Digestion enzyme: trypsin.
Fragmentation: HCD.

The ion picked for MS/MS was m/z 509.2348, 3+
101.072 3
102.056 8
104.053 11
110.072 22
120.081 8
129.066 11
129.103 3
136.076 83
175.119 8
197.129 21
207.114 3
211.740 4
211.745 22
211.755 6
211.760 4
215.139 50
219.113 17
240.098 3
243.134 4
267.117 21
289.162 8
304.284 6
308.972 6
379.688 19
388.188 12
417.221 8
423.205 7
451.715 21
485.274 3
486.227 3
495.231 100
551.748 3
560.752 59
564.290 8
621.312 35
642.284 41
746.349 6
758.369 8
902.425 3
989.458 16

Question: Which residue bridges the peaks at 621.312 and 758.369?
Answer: The peaks are 137.057 apart, matching histidine (H) with residue mass 137.059.

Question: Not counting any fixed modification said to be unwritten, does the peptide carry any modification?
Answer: No modifications to list.

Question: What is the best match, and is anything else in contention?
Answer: EIYMSGSHGFQGGR (confidence 0.99)

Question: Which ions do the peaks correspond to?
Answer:
101.072  imm. Q
102.056  a1+
104.053  imm. M
110.072  imm. H
120.081  imm. F
136.076  imm. Y
175.119  y1+
215.139  a2+
243.134  b2+
289.162  y3+
379.688  y7++
388.188  b3-H2O+
417.221  y4+
423.205  y8++
451.715  y9++
486.227  y10-H2O++
495.231  y10++
551.748  y11-H2O++
560.752  y11++
564.290  y5+
621.312  y6+
642.284  y12++
758.369  y7+
902.425  y9+
989.458  y10+

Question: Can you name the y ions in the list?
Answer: y1, y3, y4, y5, y6, y7, y8, y9, y10, y11 and y12.

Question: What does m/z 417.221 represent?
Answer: At m/z 417.221 the ion is y4+, which denotes the last 4 residues (QGGR), charge 1+.

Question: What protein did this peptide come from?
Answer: Zinc finger protein 214 (ZNF214, Q9UL59), residues 153 to 166.